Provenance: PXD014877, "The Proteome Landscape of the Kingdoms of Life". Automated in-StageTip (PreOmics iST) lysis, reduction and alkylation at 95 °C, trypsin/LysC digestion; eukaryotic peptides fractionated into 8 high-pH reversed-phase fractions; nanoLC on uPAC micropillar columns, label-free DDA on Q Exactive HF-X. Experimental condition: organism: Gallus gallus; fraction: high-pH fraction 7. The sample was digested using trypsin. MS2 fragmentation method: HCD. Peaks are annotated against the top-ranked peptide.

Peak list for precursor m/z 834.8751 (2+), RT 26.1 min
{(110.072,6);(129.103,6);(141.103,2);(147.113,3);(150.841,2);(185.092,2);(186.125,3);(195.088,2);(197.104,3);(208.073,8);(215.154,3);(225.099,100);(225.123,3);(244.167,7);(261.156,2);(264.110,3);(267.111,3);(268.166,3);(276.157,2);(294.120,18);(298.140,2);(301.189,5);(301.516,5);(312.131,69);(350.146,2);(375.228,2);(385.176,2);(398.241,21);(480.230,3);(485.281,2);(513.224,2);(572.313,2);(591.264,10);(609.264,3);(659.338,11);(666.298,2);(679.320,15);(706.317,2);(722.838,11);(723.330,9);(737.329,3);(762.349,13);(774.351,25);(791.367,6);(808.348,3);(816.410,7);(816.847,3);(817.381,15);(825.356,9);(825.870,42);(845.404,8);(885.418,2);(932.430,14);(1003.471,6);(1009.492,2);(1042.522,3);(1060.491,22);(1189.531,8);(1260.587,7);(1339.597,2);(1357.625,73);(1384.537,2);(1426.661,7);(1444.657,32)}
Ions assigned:
147.113  y1+ +K
244.167  y2+ +P
301.189  y3+ +G
398.241  y4+ +P
485.281  y5+ +S
572.313  y6+ +S
659.338  y7+ +S
845.404  y9+ +AD
932.430  y10+ +S
1003.471  y11+ +A
1060.491  y12+ +G
1189.531  y13+ +E
1260.587  y14+ +A
1357.625  y15+ +P
679.320  y15++
1444.657  y16+ +S
722.838  y16++
791.367  y17++ +H
225.099  b2+ +SH
312.131  b3+ +S
480.230  b5+ +PA
609.264  b6+ +E
737.329  b8+ +GA
129.103  y1-H2O+
1339.597  y15-H2O+
1426.661  y16-H2O+
294.120  b3-H2O+
197.104  a2+
825.870  precursor-H2O++
185.092  int(SP)
298.140  int(PAE)
385.176  int(SPAE)
110.072  imm(H)
Assignment: SHSPAEGASADSSSPGPK
P(correct): 0.99
Alternatives: -
Elemental formula: C67H105N21O29
Precursor mass error: -1.8 ppm
Backbone bonds with an ion: 16 of 17
Protein: Folliculin (FLCN, E1BQH1)
Location: 60-77
Organism: Gallus gallus
Observed mass: 1667.736 Da